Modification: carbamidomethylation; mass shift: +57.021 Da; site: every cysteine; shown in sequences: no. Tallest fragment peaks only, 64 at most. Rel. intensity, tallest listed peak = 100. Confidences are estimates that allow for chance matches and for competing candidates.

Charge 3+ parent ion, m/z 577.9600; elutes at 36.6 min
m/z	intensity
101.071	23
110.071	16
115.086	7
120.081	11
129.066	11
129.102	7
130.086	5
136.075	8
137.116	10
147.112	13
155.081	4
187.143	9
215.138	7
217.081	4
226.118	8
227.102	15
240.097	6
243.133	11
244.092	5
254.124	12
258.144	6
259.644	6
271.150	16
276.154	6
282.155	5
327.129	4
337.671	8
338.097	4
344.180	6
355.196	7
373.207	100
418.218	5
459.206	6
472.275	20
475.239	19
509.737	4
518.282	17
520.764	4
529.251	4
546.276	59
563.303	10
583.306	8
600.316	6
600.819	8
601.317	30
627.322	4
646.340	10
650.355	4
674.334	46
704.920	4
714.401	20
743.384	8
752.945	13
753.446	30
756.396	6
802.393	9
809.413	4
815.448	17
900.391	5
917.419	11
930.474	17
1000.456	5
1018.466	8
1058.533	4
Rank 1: NRFGAQQDTIEVPEK 0.99
Mods: none
Theoretical neutral mass: 1730.8588 Da
Mass error: -0.3 ppm
Explained intensity: 78%
Residues the ladder does not order: none
Fragment annotation:
y3 373.207
b5 546.276
b6 674.334
y5 601.317
immonium Q 101.071
y4 472.275
y6 714.401
b4 475.239
y7 815.448
y8 930.474
a5 518.282
b2 271.150
internal-PE 227.102
y1 147.112
b2-NH3 254.124
b8 917.419
internal-GA 129.066
internal-IE 243.133
immonium F 120.081
a6 646.340
b7 802.393
internal-TI-CO 187.143
b6^2+ 337.671
y5-H2O 583.306
b9 1018.466
internal-TI 215.138
y1-H2O 129.102
y3-H2O 355.196
internal-DTIE 459.206
y2-H2O 258.144
internal-TIE 344.180
y2 276.154
b3 418.218
b9-H2O 1000.456
y1-NH3 130.086
b8-NH3 900.391
internal-QD 244.092
internal-DT 217.081
y14^2+ 809.413
y9 1058.533
b5-NH3 529.251
b9^2+ 509.737
y9-H2O^2+ 520.764

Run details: Taxon: Homo sapiens. Sample conditions: strain: HEK293; material: cells; method: SILAC labelling; fraction: 12. The proteins underwent trypsin digestion. Precursors were fragmented using HCD.